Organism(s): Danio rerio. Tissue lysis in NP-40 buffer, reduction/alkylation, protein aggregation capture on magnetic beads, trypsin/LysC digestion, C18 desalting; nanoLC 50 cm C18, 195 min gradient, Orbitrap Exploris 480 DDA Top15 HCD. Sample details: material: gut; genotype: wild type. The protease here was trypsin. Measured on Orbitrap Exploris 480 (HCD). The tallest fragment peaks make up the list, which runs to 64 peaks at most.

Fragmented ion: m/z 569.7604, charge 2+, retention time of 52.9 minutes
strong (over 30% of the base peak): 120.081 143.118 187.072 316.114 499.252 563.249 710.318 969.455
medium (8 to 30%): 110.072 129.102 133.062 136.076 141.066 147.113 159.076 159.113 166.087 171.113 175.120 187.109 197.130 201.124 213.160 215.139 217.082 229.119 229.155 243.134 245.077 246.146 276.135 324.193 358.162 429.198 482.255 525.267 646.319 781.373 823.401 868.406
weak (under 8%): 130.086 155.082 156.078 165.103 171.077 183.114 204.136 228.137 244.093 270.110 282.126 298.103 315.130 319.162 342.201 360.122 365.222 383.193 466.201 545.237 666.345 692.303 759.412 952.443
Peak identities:
y5	563.249
y6	710.318
imm. F	120.081
b2	187.072
y5-CH4SO	499.252
b3	316.114
y6-CH4SO	646.319
y1-H2O	129.102
a2	159.076
y2-NH3	187.109
y1	147.113
b4	429.198
DQ[Deamidated]L internal	358.162
y7	823.401
b3-H2O	298.103
y5-H2O	545.237
y3	319.162
y1-NH3	130.086
y2	204.136
y8	952.443
y4	466.201
y6-H2O	692.303
PM[Oxidation]D internal	360.122
y5^2	282.126
Candidates:
1. ADQ[Deamidated]LFPM[Oxidation]DGK (0.99)
Modifications: deamidation on Q3 and oxidation on M7; Calculated mass: 1137.5012 Da; Cleavages seen: 8 of 9; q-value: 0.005; From protein: BPTI/Kunitz domain-containing protein precursor (si:dkeyp-73b11.8, A0AB13A905); Organism: Danio rerio; Measured neutral mass: 1137.506 Da; Residues the ladder does not order: A1-D2